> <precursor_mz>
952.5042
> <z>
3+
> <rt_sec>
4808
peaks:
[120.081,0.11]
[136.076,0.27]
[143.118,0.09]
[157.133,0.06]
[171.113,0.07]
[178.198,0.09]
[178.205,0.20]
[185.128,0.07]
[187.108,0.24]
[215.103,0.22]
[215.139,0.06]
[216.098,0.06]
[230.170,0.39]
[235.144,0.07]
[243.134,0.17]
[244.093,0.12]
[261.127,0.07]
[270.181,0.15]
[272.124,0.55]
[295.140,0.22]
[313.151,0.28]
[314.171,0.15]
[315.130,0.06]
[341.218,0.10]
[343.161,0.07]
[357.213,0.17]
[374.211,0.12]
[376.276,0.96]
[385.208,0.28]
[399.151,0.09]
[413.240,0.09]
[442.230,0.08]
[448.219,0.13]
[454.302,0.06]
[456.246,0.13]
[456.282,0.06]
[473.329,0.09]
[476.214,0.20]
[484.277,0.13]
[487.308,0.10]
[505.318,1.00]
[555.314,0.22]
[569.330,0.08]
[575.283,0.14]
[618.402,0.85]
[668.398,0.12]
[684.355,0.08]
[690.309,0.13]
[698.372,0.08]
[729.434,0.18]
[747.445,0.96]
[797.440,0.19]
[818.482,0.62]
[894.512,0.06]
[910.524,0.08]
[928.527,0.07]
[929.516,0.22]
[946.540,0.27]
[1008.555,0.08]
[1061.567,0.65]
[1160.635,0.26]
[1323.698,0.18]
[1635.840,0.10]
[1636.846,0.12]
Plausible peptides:
* DVGIVALEIYFPSQYVDQAELEK[TMT6plex]	99%
Molecular formula: C129[13C]4H204N27[15N]O41
Calculated monoisotopic mass: 2854.4843 Da
Mass error: +2.3 ppm
Bond coverage: 18 of 22
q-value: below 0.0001
What each peak is: y2 (505.318) | y1 (376.276) | y4 (747.445) | y3 (618.402) | y7 (1061.567) | y5 (818.482) | b3 (272.124) | whole tag (230.170) | internal PSQ (313.151) | b4 (385.208) | y6 (946.540) | imm. Y (136.076) | y8 (1160.635) | a2 (187.108) | y6-17 (929.516) | b2 (215.103) | internal PSQ-18 (295.140) | b6 (555.314) | internal PSQY (476.214) | b8 (797.440) | y4-18 (729.434) | y9 (1323.698) | a4 (357.213) | internal LE (243.134) | internal ALE (314.171) | internal VGI (270.181) | internal PSQYV (575.283) | internal PSQYVD (690.309) | b5 (484.277) | internal DQ (244.093) | y12+i (1636.846) | b7 (668.398) | imm. F (120.081) | internal GIVA (341.218) | y2-18 (487.308) | y12 (1635.840) | internal GI-28 (143.118) | internal VALE (413.240) | b9 (910.524) | internal QAEL (442.230) | internal VDQ (343.161) | y6-18 (928.527) | internal AL (185.128) | internal GI (171.113) | internal AL-28 (157.133) | internal SQ (216.098) | internal DQA (315.130) | a5 (456.282) | internal LE-28 (215.139)

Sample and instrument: The sample comes from Mus musculus. Conditions of this sample: run type: fraction series; material: liver; genotype: Hlcs floxed; time: 24 h fasted; tmt mix: eGFP-injected control and iCre-injected Hlcs liver knockout; fraction: 13. Protein digestion was performed with trypsin. The instrument in this experiment was Orbitrap Fusion Lumos; ions were fragmented by HCD.